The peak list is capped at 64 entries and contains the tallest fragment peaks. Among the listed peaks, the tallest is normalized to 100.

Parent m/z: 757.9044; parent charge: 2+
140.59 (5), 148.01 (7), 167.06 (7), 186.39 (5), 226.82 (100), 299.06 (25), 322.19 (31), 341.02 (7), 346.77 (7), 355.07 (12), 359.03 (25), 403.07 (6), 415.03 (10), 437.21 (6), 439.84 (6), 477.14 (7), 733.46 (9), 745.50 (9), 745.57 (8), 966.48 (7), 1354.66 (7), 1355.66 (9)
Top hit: (tmtpro)-MLLAMVDDFR
Match confidence: strong
Modified residues: a TMTpro tag on the N-terminus
Formula: C61[13C]7H112N14[15N]2O18S2
Calculated mass: 1513.7957 Da
Mass error: -1.0 ppm
Explained intensity: 17%
Neutral mass: 1513.794 Da
Order not fixed by the main ion series: M1-L2, L3-A4, M5-D7, F9-R10
Identified fragments: 322.19 y2, 437.21 y3, 733.46 b4, 966.48 y8

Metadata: Digestion: trypsin. Recorded on Orbitrap Fusion Lumos.